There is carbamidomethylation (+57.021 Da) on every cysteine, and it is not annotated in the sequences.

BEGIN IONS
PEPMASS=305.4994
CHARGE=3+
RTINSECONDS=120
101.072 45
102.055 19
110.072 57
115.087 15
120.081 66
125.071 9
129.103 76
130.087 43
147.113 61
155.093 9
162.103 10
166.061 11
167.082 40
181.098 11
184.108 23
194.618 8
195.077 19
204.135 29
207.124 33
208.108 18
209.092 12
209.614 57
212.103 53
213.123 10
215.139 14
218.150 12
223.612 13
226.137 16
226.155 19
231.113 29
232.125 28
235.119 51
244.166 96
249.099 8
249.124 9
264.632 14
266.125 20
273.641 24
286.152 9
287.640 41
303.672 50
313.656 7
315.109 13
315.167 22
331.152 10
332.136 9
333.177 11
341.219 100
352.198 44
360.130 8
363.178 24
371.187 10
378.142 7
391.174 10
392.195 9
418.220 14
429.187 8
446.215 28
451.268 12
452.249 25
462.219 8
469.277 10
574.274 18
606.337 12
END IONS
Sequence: PNPHQPPK
Posterior probability: 0.99
PTMs: none
Elemental formula: C41H63N13O11
Precursor mass error: -0.7 ppm
Intensity explained: 62%
Protein match: Mucin-7 (MUC7, Q8TAX7)
Location: 85-92
Precursor neutral mass: 913.476 Da
Interpreted peaks: {"y1": 147.113, "y2": 244.166, "y3": 341.219, "y4": 469.277, "y5": 606.337, "y5++": 303.672, "y6++": 352.198, "b2": 212.103, "b4": 446.215, "b4++": 223.612, "b5": 574.274, "b5++": 287.640, "y1-H2O": 129.103, "y1-NH3": 130.087, "y2-H2O": 226.155, "y4-H2O": 451.268, "y4-NH3": 452.249, "b2-NH3": 195.077, "b4-NH3": 429.187, "a2": 184.108, "a4": 418.220, "internal PH-CO": 207.124, "internal PH": 235.119, "internal HQ": 266.125, "internal PHQ": 363.178, "imm Q": 101.072, "imm H": 110.072}

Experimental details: The biological material was derived from Homo sapiens. Conditions of this sample: material: saliva; clinical group: healthy; fraction: 8. Precursors were fragmented using HCD.